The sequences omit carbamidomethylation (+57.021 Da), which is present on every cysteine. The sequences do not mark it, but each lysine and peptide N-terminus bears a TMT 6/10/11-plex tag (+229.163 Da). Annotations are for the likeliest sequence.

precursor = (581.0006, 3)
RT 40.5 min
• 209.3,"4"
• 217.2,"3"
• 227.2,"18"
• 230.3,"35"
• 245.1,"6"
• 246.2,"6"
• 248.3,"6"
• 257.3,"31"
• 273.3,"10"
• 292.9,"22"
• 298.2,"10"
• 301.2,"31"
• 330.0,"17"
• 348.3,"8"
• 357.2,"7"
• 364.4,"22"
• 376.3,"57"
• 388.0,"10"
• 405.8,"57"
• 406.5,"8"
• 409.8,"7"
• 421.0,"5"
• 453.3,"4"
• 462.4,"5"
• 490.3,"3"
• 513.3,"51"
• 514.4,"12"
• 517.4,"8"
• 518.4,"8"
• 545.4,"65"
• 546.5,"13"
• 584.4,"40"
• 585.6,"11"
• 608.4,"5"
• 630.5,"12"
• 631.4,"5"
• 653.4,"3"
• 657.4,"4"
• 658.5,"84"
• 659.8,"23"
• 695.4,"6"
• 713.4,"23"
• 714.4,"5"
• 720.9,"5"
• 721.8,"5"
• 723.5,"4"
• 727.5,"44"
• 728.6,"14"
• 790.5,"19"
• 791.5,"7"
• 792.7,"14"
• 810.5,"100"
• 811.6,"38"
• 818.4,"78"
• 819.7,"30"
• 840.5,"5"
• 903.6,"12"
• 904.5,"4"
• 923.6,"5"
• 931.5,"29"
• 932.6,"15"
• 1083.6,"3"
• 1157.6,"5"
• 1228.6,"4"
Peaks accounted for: y2++ = 257.3; a1 or b3++ = 273.3; y3++ = 292.9; b1 = 301.2; b4++ = 330.0; y4++ = 357.2; y1 = 376.3; y5++ = 405.8; b5++ = 409.8; y6-H2O++ = 453.3; y6++ = 462.4; y2 = 513.3; y2 13C = 514.4; a3 = 517.4; b3 = 545.4; b3 13C = 546.5; y3 = 584.4; y3 13C = 585.6; a4 = 630.5; b4 = 658.5; y4-H2O = 695.4; y4 = 713.4; y4 13C = 714.4; y10++ = 720.9; a5 = 790.5; y5 = 810.5; y5 13C = 811.6; b5 = 818.4; a6 = 903.6; y6 = 923.6; b6 = 931.5; b6 13C = 932.6; y7 = 1083.6; b8 = 1157.6; b9 = 1228.6
Suggested sequence: APFLCLPEAHK (prob. 0.99)
Mods: only the fixed ones
Monoisotopic mass: 1739.9798 Da
Mass error: +0.1 ppm
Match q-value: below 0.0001
Protein: Endoglin (Eng, Q63961)
Taxon: Mus musculus
Observed mass: 1739.980 Da
Order taken from the database: P2-F3

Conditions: The sample comes from Mus musculus. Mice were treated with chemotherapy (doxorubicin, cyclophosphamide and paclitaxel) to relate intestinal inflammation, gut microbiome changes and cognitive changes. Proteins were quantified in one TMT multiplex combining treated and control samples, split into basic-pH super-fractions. Digestion enzyme: trypsin. The instrument used was Orbitrap Eclipse. Fragments were measured at unit resolution, so match them within 0.5 m/z.